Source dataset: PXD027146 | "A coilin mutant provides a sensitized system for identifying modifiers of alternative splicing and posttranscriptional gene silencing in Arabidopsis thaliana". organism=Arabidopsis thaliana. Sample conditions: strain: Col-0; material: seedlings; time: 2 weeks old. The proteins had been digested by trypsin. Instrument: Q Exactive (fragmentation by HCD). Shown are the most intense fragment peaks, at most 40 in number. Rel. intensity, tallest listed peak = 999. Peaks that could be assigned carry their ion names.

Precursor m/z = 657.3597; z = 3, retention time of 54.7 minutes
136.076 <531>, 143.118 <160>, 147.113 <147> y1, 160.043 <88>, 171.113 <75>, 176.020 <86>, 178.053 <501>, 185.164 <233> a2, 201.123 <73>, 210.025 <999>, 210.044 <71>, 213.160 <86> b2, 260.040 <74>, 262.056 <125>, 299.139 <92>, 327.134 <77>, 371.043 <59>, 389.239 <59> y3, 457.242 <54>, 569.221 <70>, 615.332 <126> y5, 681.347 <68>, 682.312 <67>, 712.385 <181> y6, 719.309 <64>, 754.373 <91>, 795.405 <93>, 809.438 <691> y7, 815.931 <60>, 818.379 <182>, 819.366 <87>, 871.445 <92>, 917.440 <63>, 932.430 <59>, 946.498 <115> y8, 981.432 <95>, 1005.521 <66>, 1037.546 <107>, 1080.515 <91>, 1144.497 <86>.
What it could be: {"VLQNDIDLLHPPPELEK": "high"}
Formula: C89H144N22O28; Theoretical neutral mass: 1969.0520 Da; Mass error: +2.7 ppm; Intensity explained: 27%; Bonds covered: 7 of 16; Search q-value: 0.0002; Source protein: Small ribosomal subunit protein eS27w (RPS27D, Q8L953); Protein positions: 2-18; Neutral mass: 1969.057 Da; Residues whose order the peaks leave open: V1-L2, Q3-L9, P13-E14, L15-E16